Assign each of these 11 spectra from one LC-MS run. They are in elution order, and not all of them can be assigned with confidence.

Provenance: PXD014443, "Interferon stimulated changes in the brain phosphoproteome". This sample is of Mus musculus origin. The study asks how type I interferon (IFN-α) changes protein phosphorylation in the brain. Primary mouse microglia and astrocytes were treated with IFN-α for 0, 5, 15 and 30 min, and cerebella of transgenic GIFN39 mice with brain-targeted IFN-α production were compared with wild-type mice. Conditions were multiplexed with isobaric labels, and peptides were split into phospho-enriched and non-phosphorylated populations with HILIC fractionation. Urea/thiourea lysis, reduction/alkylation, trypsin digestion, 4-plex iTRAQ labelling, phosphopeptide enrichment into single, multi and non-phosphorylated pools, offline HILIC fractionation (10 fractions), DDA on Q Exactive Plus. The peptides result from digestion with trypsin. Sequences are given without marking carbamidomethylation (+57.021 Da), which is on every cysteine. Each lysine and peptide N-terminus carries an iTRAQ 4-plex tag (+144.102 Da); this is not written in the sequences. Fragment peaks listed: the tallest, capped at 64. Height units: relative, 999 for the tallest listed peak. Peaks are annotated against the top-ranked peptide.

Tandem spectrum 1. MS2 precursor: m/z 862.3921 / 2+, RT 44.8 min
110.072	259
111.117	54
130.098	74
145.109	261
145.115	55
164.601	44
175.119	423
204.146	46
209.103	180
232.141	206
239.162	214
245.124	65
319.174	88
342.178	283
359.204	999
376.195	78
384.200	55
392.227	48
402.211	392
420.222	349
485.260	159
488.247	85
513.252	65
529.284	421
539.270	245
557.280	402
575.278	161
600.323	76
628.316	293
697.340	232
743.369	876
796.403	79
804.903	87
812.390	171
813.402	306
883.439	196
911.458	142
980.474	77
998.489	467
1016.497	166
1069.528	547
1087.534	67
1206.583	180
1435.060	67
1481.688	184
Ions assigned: 175.119 y1, 359.204 y3, 488.247 y4, 575.278 y5, 743.369 y7, 232.141 b1, 319.174 b2, 420.222 b3, 557.280 b4, 628.316 b5, 245.124 y2-NH3, 342.178 y3-NH3, 812.390 y8-H3PO4, 911.458 y9-H3PO4, 998.489 y10-H3PO4, 1069.528 y11-H3PO4, 1206.583 y12-H3PO4, 402.211 b3-H2O, 539.270 b4-H2O, 697.340 b6-H2O, 796.403 b7-H2O, 883.439 b8-H3PO4, 204.146 a1, 392.227 a3, 529.284 a4, 600.323 a5, 813.402 precursor-H3PO4++, 209.103 int HA, 110.072 H immonium, 145.109 cleaved tag
Candidates:
  SSTHASVS(ph)PASEPSR (prob. 0.99)
Monoisotopic mass: 1722.7696 Da
From protein: Zinc finger CCCH-type antiviral protein 1 (Zc3hav1, Q3UPF5)
Residues: 557-571

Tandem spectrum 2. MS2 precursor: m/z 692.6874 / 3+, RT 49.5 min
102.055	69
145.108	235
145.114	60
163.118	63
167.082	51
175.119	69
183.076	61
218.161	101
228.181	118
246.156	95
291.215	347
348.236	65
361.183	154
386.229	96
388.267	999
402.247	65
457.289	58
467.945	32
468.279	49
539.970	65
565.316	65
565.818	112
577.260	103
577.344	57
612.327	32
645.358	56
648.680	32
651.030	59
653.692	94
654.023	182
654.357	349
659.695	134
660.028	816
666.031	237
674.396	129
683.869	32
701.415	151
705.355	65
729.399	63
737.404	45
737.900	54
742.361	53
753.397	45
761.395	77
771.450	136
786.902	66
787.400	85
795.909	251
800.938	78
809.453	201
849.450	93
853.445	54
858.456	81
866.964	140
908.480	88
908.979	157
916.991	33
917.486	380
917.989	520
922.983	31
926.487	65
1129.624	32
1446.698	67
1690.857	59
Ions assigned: 291.215 y1, 388.267 y2, 246.156 b1, 361.183 b2, 577.260 b4, 849.450 b5, 761.395 b11++, 457.289 y3-H3PO4, 729.399 y6-H3PO4, 1129.624 y9-H3PO4, 565.316 y9-H3PO4++, 701.415 y10-H3PO4++, 809.453 y12-H3PO4++, 866.964 y13-H3PO4++, 795.909 b12-H3PO4++, 218.161 a1, 660.028 precursor-H3PO4+++, 402.247 int EK, 102.055 E immonium, 145.108 cleaved tag
Candidates:
  TDSEKPFRGSQS(ph)PK (prob. 0.99)
Monoisotopic mass: 2075.0414 Da
From protein: Thyroid hormone receptor-associated protein 3 (Thrap3, Q569Z6)
Residues: 394-407

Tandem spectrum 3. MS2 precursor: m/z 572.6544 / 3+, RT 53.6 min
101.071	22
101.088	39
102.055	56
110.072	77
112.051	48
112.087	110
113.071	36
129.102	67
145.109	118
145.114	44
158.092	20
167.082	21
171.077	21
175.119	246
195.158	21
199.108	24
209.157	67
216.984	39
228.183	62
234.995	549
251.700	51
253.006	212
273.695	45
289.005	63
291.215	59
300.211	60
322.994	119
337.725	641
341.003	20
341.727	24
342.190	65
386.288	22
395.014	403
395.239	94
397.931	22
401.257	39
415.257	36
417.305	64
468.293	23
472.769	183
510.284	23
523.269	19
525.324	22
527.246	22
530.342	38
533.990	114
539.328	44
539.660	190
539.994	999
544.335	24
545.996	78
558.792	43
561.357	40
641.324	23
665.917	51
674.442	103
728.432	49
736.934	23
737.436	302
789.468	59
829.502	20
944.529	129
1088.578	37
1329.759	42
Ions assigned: 175.119 y1, 561.357 y3, 674.442 y4, 337.725 y4++, 789.468 y5, 395.239 y5++, 510.284 y7++, 417.305 b1, 209.157 b1++, 158.092 y1-NH3, 544.335 y3-NH3, 1088.578 y8-H3PO4, 641.324 y9-H2O++, 300.211 b3-H3PO4++, 829.502 b5-H3PO4, 415.257 b5-H3PO4++, 944.529 b6-H3PO4, 472.769 b6-H3PO4++, 539.994 precursor-H3PO4+++, 102.055 E immonium, 112.087 R-NH3 immonium, 145.109 cleaved tag
Candidates:
  KIS(ph)TEDINKR (prob. 0.98)
Monoisotopic mass: 1714.9344 Da
From protein: Cyclin-dependent kinase 16 (Cdk16, Q04735)
Residues: 108-117

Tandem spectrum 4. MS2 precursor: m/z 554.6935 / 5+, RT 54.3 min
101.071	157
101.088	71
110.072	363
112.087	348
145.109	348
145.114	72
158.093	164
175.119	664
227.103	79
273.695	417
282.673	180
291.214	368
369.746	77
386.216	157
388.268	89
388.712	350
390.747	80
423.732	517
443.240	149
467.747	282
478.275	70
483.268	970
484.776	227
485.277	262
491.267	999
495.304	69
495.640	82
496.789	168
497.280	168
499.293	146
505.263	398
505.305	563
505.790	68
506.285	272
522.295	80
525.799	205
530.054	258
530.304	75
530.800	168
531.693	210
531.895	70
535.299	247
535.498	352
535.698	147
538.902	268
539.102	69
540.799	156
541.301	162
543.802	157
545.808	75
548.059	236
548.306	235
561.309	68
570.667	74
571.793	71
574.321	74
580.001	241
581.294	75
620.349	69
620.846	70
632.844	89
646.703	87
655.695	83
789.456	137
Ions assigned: 175.119 y1, 386.216 y3, 483.268 y4, 369.746 b5++, 505.305 b8++, 620.349 b10++, 580.001 b13+++, 158.093 y1-NH3, 467.747 y8-H3PO4++, 496.789 b8-NH3++, 112.087 R-NH3 immonium, 145.109 cleaved tag, 620.846 b10++ iso1
Candidates:
  ARPLRVGDTEKPEPERS(ph)PPNR (prob. 0.90)
Monoisotopic mass: 2768.4327 Da
From protein: Splicing factor C9orf78 homolog (Q3TQI7)
Residues: 245-265

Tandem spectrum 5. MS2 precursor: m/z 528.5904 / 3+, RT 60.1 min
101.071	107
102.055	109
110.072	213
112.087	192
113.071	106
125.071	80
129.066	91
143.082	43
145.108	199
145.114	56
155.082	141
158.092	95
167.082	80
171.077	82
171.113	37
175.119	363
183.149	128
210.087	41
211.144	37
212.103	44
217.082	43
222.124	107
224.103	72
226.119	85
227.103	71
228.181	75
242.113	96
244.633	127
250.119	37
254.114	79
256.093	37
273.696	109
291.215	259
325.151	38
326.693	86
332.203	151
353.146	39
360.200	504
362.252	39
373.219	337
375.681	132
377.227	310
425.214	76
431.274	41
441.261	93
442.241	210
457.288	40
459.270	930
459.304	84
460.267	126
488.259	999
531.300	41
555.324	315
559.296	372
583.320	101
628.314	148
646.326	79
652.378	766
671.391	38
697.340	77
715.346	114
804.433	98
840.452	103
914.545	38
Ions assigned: 175.119 y1, 373.219 y3, 375.681 y6++, 360.200 b3, 488.259 b4, 559.296 b5, 646.326 b6, 158.092 y1-NH3, 442.241 y4-H3PO4, 555.324 y5-H3PO4, 652.378 y6-H3PO4, 326.693 y6-H3PO4++, 840.452 y8-H3PO4, 628.314 b6-H2O, 715.346 b7-H2O, 332.203 a3, 460.267 a4, 531.300 a5, 129.066 int GA, 183.149 int PL-CO, 211.144 int PL, 101.071 Q immonium, 112.087 R-NH3 immonium, 145.108 cleaved tag
Candidates:
  SGAQASSTPLS(ph)PTR (prob. 0.98)
Monoisotopic mass: 1582.7474 Da
From protein: Prelamin-A/C (Lmna, P48678)
Residues: 12-25

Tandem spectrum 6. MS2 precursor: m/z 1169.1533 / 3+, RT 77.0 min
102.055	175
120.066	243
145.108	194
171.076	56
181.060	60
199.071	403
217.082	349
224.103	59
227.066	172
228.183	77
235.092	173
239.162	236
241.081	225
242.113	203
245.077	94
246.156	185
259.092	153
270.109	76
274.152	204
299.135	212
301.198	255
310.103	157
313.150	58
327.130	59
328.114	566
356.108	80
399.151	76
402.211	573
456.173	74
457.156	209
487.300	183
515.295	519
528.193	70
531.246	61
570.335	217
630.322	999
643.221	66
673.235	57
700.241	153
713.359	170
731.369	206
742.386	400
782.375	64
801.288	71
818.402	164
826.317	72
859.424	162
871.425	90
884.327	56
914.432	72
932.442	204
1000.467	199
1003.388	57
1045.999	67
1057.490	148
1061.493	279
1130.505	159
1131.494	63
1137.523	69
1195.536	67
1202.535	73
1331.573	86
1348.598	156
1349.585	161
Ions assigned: 120.066 y1, 235.092 y2, 274.152 b1, 402.211 b2, 515.295 b3, 630.322 b4, 731.369 b5, 818.402 b6, 932.442 b7, 1061.493 b8, 1348.598 b11, 859.424 b13++, 102.055 y1-H2O, 217.082 y2-H2O, 1003.388 y10-H3PO4, 713.359 b5-H2O, 914.432 b7-H2O, 1130.505 b9-H2O, 1131.494 b9-NH3, 1202.535 b10-NH3, 1331.573 b11-NH3, 246.156 a1, 487.300 a3, 224.103 int GPS-H2O, 227.066 int DE-H2O, 241.081 int EE-H2O, 242.113 int GPS, 245.077 int DE, 259.092 int EE, 299.135 int GPSG, 313.150 int PSGA, 570.335 int AEPK, 742.386 int PKAEGD, 145.108 cleaved tag
Candidates:
  EQLDTSNESAEPKAEGDEEGPSGAS(ph)EEEDT (prob. 0.45)
  EQLDTSNESAEPKAEGDEEGPS(ph)GASEEEDT (prob. 0.40)
From protein: Tripartite motif-containing protein 44 (Trim44, Q9QXA7)
Residues: 317-346

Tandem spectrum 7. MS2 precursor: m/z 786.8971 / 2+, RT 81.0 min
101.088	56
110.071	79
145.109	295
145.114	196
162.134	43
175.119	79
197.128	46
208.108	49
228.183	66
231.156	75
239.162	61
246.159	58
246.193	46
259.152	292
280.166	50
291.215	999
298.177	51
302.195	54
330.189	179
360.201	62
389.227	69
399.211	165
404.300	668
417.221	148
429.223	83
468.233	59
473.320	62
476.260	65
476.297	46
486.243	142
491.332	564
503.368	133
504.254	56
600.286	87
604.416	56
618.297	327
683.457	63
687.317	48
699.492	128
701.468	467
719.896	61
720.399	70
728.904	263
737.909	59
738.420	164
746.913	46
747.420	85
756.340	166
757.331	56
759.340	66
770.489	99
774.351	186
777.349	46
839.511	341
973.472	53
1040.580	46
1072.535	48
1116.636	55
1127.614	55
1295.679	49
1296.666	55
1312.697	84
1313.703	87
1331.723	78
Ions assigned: 291.215 y1, 404.300 y2, 491.332 y3, 604.416 y4, 701.468 y5, 259.152 b1, 330.189 b2, 417.221 b3, 504.254 b4, 618.297 b5, 473.320 y3-H2O, 683.457 y5-H2O, 770.489 y6-H3PO4, 399.211 b3-H2O, 486.243 b4-H2O, 600.286 b5-H2O, 687.317 b6-H2O, 774.351 b7-H3PO4, 231.156 a1, 302.195 a2, 389.227 a3, 476.260 a4, 737.909 precursor-H3PO4++, 280.166 int PLS-H2O, 298.177 int PLS, 145.109 cleaved tag
Candidates:
  NASSNSS(ph)PLSLK (prob. 0.90)
  NASSNS(ph)SPLSLK (prob. 0.05)
Monoisotopic mass: 1571.7800 Da

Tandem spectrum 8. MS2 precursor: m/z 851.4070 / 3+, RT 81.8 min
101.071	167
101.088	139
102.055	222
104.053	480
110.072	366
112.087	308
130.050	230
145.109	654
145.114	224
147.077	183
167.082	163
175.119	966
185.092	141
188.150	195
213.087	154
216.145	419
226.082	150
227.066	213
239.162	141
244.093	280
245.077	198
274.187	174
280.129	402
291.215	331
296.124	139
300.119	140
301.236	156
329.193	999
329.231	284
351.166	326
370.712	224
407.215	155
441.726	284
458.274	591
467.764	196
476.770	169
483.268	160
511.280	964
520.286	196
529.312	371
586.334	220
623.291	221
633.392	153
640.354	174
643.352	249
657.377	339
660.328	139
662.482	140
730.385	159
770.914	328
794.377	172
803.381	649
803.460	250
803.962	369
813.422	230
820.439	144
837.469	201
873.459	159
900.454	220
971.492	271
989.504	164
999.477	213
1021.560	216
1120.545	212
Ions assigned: 175.119 y1, 657.377 y5, 329.193 y5++, 216.145 b1, 329.231 b2, 458.274 b3, 529.312 b4, 586.334 b5, 643.352 b6, 730.385 b7, 989.504 b10, 1120.545 b11, 640.354 y5-NH3, 370.712 y6-H3PO4++, 837.469 y7-H3PO4, 467.764 y8-H3PO4++, 1021.560 y9-H3PO4, 511.280 y9-H3PO4++, 813.422 b8-H2O, 900.454 b9-H2O, 971.492 b10-H2O, 188.150 a1, 301.236 a2, 167.082 int SP-H2O, 185.092 int SP, 213.087 int PD, 300.119 int PDS, 483.268 int PTQR, 101.071 Q immonium, 102.055 E immonium, 104.053 M immonium, 112.087 R-NH3 immonium, 145.109 cleaved tag
Candidates:
  ALEAGGSTSAMTPDSPPT(ph)PTQRR (prob. 0.80)
  ALEAGGSTSAMTPDS(ph)PPTPTQRR (prob. 0.15)
From protein: Interferon gamma receptor 1 (Ifngr1, P15261)
Residues: 356-378

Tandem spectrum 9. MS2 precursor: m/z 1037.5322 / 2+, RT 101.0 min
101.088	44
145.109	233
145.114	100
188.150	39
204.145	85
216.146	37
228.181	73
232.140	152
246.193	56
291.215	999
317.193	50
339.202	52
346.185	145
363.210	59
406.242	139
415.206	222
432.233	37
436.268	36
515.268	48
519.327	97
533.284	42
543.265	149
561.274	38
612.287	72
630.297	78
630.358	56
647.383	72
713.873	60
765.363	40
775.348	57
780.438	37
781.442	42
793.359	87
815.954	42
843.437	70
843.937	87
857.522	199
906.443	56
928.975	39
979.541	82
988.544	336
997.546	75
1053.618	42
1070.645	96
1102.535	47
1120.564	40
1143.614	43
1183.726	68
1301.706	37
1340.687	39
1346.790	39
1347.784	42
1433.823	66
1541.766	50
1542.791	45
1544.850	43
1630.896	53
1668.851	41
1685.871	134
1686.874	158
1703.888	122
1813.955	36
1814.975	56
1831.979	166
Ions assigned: 291.215 y1, 406.242 y2, 519.327 y3, 647.383 y4, 857.522 y6, 1070.645 y8, 1183.726 y9, 1346.790 y10, 1433.823 y11, 781.442 y12++, 232.140 b1, 346.185 b2, 630.358 y4-NH3, 1053.618 y8-NH3, 1544.850 y12-NH3, 1630.896 y13-H3PO4, 815.954 y13-H3PO4++, 415.206 b3-H3PO4, 543.265 b4-H3PO4, 630.297 b5-H3PO4, 793.359 b6-H3PO4, 906.443 b7-H3PO4, 1685.871 b14-H3PO4, 843.437 b14-H3PO4++, 204.145 a1, 988.544 precursor-H3PO4++, 339.202 int PIQ, 145.109 cleaved tag, 843.937 b14-H3PO4++ iso1, 1347.784 y10 iso1, 1686.874 b14-H3PO4 iso1
Candidates:
  SNS(ph)QSYIGRPIQLDK (prob. 0.95)
Monoisotopic mass: 2073.0500 Da
From protein: Serine/threonine-protein kinase D1 (Prkd1, Q62101)
Residues: 253-267

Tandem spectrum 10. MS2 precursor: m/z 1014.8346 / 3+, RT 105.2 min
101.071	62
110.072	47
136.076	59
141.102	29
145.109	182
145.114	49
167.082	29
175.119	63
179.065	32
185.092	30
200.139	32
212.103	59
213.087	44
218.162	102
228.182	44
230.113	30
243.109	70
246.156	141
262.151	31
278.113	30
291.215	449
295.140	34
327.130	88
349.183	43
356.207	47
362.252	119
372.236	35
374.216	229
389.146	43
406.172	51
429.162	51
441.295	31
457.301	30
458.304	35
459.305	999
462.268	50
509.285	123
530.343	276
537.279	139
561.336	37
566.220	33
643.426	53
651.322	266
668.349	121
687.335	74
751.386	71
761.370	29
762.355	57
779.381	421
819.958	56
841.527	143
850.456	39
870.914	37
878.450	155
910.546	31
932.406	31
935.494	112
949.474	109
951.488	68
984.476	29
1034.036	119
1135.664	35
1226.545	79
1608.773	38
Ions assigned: 291.215 y1, 362.252 y2, 459.305 y3, 530.343 y4, 643.426 y5, 841.527 y7, 246.156 b1, 374.216 b2, 537.279 b3, 651.322 b4, 779.381 b5, 878.450 b6, 441.295 y3-H2O, 910.546 y8-H3PO4, 1135.664 y10-H3PO4, 819.958 y14-H3PO4++, 1034.036 y18-H3PO4++, 356.207 b2-H2O, 761.370 b5-H2O, 762.355 b5-NH3, 218.162 a1, 509.285 a3, 751.386 a5, 850.456 a6, 167.082 int PS-H2O, 185.092 int PS, 243.109 int NQ, 278.113 int YN, 406.172 int QYN, 429.162 int PSED, 101.071 Q immonium, 136.076 Y immonium, 145.109 cleaved tag
Candidates:
  TQYNQVPSEDFERAPQS(ph)PTLAPAK (prob. 0.99)
Monoisotopic mass: 3041.4739 Da
From protein: Coxsackievirus and adenovirus receptor homolog (Cxadr, P97792)
Residues: 316-339

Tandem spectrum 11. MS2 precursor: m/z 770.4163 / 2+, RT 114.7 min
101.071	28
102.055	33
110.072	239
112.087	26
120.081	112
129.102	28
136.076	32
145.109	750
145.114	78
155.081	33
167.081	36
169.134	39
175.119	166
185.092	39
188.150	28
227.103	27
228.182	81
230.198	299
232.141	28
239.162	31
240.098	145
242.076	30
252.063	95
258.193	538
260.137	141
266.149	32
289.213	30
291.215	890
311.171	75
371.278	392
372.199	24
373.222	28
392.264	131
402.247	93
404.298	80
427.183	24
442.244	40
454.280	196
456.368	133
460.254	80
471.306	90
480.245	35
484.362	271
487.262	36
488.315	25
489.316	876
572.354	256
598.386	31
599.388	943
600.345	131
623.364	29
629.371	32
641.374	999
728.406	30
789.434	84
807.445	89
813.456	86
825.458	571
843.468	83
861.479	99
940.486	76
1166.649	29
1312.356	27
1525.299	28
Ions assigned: 291.215 y1, 392.264 y2, 489.316 y3, 258.193 b1, 371.278 b2, 484.362 b3, 599.388 b4, 471.306 y3-H2O, 572.354 y4-H3PO4, 843.468 y7-H3PO4, 230.198 a1, 456.368 a3, 167.081 int PS-H2O, 185.092 int PS, 145.109 cleaved tag
Candidates:
  LLLDPSST(ph)PTK (prob. 0.90)
  LLLDPSS(ph)TPTK (prob. 0.05)
Monoisotopic mass: 1538.8201 Da
From protein: Ragulator complex protein LAMTOR1 (Lamtor1, Q9CQ22)
Residues: 21-31